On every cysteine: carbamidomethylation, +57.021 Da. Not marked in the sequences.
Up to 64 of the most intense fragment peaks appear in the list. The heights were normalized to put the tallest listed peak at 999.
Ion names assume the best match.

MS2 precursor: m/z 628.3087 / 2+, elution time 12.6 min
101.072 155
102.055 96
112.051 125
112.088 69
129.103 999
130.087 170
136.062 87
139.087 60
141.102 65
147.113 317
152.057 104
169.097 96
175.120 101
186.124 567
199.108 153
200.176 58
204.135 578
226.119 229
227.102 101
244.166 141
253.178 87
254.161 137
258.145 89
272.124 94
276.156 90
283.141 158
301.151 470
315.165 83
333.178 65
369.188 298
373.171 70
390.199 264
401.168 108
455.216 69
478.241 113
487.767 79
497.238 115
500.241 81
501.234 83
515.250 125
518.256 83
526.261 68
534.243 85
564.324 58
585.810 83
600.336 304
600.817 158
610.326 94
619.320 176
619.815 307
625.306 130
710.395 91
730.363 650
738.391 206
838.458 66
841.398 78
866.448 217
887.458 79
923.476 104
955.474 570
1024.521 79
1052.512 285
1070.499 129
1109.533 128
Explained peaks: 147.11 is y(1) +K | 276.16 is y(2) +E | 534.24 is y(4) +EE | 730.36 is y(6) +PV | 955.47 is y(8) +PQ | 478.24 is y(8) 2+ | 1070.50 is y(9) +D | 186.12 is b(2) +GK | 301.15 is b(3) +D | 526.26 is b(5) +PQ | 129.10 is y(1)-H2O | 130.09 is y(1)-NH3 | 258.15 is y(2)-H2O | 841.40 is y(7)-NH3 | 169.10 is b(2)-NH3 | 283.14 is b(3)-H2O | 455.22 is PVEE internal | 101.07 is immonium Q | 102.06 is immonium E
Peptide matches: {"GKDPQPVEEEK": 0.90}
Modified residues: none
Formula: C53H86N14O21
Monoisotopic mass: 1254.6092 Da
Mass error: -5.1 ppm
Intensity explained: 44%
Cleavages seen: 6 of 10
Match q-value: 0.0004
From protein: Small integral membrane protein 12 (SMIM12, Q96EX1)
Location: 37-47
Observed mass: 1254.603 Da
Residues whose order the peaks leave open: G1-K2, P4-Q5, P6-V7
Apparently also in the isolation window: RPDQQLQGEGK, 2+, precursor 628.32. Ions: 204.14 is y(2) | 254.16 is b(2) | 333.18 is y(3) | 369.19 is b(3) | 390.20 is y(4) | 518.26 is y(5) | 625.31 is b(5) | 738.39 is b(6) | 866.45 is b(7) | 887.46 is y(8) | 923.48 is b(8) | 1052.51 is b(9) | 1109.53 is b(10)

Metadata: Sample organism: Homo sapiens. The sample: treatment: vehicle (DMSO); time: 7 h; method: label-free. Enzymatic digestion was performed using trypsin. Fragmentation by HCD.